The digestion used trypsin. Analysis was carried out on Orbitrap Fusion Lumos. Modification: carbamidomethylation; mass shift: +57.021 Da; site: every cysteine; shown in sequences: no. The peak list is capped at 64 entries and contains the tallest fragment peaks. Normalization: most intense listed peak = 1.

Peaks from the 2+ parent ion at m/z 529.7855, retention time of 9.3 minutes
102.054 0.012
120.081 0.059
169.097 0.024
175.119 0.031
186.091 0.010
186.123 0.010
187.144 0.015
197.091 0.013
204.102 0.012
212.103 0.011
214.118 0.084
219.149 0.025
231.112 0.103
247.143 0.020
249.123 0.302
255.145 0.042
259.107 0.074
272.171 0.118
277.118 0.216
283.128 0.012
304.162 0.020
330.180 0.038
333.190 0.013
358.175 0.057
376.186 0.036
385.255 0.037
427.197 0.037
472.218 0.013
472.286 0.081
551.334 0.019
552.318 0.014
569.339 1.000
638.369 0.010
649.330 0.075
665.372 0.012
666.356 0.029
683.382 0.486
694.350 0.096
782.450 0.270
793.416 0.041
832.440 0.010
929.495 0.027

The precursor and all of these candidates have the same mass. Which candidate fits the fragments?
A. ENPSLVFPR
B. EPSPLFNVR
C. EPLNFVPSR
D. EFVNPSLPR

D fits best. Counting the matched b and y ions gives 2 for A, 1 for B, 1 for C and 9 for D.

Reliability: 99%
Interpreted peaks: a1 (102.05) | immonium F (120.08) | y1 (175.12) | VN-CO internal (186.12) | NP internal (212.10) | VN internal (214.12) | FV-CO internal (219.15) | FV internal (247.14) | a2 (249.12) | y2-NH3 (255.15) | b2-H2O (259.11) | y2 (272.17) | b2 (277.12) | y6-H2O 2+ (333.19) | b3-H2O (358.18) | b3 (376.19) | y3 (385.26) | b4-H2O (472.22) | y4 (472.29) | y5-H2O (551.33) | y5-NH3 (552.32) | y5 (569.34) | y6-H2O (665.37) | y6-NH3 (666.36) | y6 (683.38) | y7 (782.45)